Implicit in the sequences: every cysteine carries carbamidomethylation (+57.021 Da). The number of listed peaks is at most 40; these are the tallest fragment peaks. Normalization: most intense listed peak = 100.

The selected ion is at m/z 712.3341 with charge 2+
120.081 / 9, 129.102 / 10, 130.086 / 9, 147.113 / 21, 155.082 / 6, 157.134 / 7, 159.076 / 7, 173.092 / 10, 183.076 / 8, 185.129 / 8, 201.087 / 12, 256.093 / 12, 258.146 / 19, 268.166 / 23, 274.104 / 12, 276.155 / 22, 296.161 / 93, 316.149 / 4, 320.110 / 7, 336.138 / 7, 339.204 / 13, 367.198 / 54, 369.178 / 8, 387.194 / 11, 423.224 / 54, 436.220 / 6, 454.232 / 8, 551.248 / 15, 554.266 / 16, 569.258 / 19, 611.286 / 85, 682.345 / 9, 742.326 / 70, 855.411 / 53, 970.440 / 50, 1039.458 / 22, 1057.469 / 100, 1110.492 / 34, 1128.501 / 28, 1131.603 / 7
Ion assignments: 147.113 [y1 +K], 276.155 [y2 +E], 423.224 [y3 +F], 554.266 [y4 +M], 611.286 [y5 +G], 742.326 [y6 +M], 855.411 [y7 +L], 970.440 [y8 +D], 1057.469 [y9 +S], 1128.501 [y10 +A], 183.076 [b2 +(pyro)-EA], 296.161 [b3 +L], 367.198 [b4 +A], 454.232 [b5 +S], 569.258 [b6 +D], 682.345 [b7 +L], 129.102 [y1-H2O], 130.086 [y1-NH3], 258.146 [y2-H2O], 1039.458 [y9-H2O], 1110.492 [y10-H2O], 436.220 [b5-H2O], 551.248 [b6-H2O], 155.082 [a2], 268.166 [a3], 339.204 [a4], 157.134 [int AL-CO], 159.076 [int AS], 185.129 [int AL], 256.093 [int ASD-H2O], 274.104 [int ASD], 316.149 [int SDL], 320.110 [int MGM], 336.138 [int GMF], 120.081 [immonium F]
Rank 1: (pyro)-EALASDLMGMFEK
Probability: 0.75

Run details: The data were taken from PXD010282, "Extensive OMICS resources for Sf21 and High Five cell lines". Species listed for the study: Spodoptera frugiperda and Trichoplusia ni. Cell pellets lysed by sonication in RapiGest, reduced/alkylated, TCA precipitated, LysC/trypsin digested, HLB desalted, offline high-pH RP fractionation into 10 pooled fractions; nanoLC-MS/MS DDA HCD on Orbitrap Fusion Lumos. Recorded for this sample: strain: High Five; material: cells; extract: tryptic peptides, high pH reversed-phase prefractionated; method: MaxQuant Andromeda peak list, HCD FTMS. Digest: trypsin. Charge deconvolution was applied to those fragments whose charge was readable.